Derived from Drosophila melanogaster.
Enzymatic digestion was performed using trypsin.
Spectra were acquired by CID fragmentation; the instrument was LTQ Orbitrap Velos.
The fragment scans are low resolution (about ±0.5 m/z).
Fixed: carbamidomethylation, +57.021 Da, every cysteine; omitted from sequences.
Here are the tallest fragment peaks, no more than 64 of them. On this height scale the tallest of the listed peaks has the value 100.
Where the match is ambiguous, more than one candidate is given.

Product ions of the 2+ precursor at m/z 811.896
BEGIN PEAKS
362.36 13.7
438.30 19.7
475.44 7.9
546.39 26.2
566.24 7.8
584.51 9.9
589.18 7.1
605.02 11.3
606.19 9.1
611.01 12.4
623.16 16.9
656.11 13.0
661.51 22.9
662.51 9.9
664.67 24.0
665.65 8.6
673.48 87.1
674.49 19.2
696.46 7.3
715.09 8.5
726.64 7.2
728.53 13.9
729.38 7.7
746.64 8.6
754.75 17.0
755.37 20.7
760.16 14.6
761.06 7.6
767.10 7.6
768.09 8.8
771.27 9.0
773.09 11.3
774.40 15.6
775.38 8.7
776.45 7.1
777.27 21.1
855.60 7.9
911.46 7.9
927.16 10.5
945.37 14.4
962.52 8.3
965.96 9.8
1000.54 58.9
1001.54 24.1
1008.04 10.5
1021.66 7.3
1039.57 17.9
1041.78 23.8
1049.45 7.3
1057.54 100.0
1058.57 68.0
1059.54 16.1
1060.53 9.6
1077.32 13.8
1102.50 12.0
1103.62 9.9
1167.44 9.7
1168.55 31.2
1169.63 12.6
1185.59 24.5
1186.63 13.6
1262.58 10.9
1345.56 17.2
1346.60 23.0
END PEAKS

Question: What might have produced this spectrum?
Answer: NYCQGPEIDAISKK
Match confidence: 0.99
Other contenders: none

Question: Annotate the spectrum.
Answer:
y4: 475.44
y5: 546.39
y7: 774.40
y9: 1000.54
y10: 1057.54
y11: 1185.59
y12: 1345.56
y12^2: 673.48
b4: 566.24
b5: 623.16
b9: 1077.32
y10-18: 1039.57
y11-17: 1168.55
b8-17: 945.37
a9: 1049.45
y7+i: 775.38
y9+i: 1001.54
y10+i: 1058.57
y11-17+i: 1169.63
y11+i: 1186.63